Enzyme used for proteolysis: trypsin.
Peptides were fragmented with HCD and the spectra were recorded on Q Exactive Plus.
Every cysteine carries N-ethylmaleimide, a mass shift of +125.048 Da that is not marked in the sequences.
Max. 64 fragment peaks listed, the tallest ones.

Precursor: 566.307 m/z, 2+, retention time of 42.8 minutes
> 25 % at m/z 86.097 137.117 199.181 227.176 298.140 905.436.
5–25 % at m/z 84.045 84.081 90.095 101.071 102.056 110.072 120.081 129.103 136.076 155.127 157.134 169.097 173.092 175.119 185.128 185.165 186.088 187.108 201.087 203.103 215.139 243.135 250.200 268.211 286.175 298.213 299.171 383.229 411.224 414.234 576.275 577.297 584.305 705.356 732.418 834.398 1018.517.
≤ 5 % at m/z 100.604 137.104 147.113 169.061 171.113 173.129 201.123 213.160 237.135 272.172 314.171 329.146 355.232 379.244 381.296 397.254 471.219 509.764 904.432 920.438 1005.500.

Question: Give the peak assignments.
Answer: y1 (185.128), y2 (286.175), y3 (414.234), y4 (577.297), y5 (705.356), y6 (834.398), y7 (905.436), y8 (1018.517), y8 2+ (509.764), b2 (227.176), b3 (298.213), a2 (199.181), int. AE-CO (173.092), int. AE (201.087), int. LAE (314.171), int. AEQ (329.146), imm. E-H2O (84.045), imm. L/I (86.097), imm. Q (101.071), imm. E (102.056), imm. Y (136.076)

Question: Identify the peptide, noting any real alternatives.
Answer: LLAEQYQTR(+10.01) (prob. 0.99)

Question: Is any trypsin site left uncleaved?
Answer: No, none.

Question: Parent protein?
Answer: GH01188p (Dmel\CG5886, Q9VBL3), residues 161 to 169.

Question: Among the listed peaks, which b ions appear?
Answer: b2 and b3.